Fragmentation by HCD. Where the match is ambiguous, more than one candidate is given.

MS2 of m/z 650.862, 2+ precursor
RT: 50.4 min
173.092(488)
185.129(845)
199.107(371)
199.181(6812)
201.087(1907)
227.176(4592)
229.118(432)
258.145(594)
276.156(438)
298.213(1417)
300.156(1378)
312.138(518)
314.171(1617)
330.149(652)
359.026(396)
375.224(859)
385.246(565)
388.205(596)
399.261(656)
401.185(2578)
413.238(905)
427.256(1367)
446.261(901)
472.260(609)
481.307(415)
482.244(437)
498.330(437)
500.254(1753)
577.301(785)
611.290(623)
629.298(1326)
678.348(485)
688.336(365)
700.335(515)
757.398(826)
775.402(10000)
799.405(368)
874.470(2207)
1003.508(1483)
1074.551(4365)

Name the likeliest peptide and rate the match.
LLAEVPTMAVEK, probability 99%

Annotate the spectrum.
y7 (775.40) | a2 (199.18) | b2 (227.18) | y10 (1074.55) | internal PTMA (401.19) | y8 (874.47) | internal AE (201.09) | internal PTMAV (500.25) | internal LAE (314.17) | y9 (1003.51) | b3 (298.21) | internal AEV (300.16) | b4 (427.26) | internal PTMAVE (629.30) | internal LAEV (413.24) | y4 (446.26) | y3 (375.22) | internal LA (185.13) | y7-H2O (757.40) | y5 (577.30) | a4 (399.26) | internal PTM (330.15) | y7++ (388.21) | y2-H2O (258.15) | internal PTM-H2O (312.14) | internal AE-CO (173.09) | y6 (678.35) | y2 (276.16) | internal EV (229.12) | internal PT (199.11)

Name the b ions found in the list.
b2, b3 and b4.